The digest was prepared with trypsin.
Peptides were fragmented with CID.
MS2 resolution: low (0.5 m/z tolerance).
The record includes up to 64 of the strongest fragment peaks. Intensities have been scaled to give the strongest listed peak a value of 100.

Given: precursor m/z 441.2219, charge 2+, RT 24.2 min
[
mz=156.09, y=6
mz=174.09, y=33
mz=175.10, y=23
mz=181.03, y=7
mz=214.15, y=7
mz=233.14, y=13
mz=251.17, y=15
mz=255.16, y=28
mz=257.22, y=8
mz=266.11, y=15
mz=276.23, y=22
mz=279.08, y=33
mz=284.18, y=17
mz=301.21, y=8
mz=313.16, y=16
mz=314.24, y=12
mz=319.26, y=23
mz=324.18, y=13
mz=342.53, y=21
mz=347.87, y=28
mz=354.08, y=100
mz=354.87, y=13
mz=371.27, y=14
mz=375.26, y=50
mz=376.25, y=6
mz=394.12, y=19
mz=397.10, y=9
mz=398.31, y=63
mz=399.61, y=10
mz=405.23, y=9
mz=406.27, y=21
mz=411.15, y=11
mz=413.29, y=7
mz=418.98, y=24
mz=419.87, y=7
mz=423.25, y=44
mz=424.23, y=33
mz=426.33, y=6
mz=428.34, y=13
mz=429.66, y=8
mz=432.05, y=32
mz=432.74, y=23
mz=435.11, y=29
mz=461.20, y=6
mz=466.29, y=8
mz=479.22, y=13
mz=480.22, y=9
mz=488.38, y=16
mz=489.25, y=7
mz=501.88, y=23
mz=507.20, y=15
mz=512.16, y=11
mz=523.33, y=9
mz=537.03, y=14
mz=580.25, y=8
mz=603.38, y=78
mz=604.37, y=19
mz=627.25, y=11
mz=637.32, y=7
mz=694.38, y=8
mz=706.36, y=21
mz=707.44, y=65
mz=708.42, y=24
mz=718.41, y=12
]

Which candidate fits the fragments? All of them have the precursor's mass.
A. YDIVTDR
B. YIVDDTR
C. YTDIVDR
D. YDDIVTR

Pick D, YDDIVTR. Ion types: b and y; matched: 5 for A, 5 for B, 5 for C and 10 for D.

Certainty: firm
Matched peaks: [(175.10, "y1"), (276.23, "y2"), (375.26, "y3"), (488.38, "y4"), (603.38, "y5"), (718.41, "y6"), (279.08, "b2"), (394.12, "b3"), (507.20, "b4"), (707.44, "b6"), (251.17, "a2"), (432.05, "parent-H2O 2+"), (604.37, "y5 isotope"), (708.42, "b6 isotope")]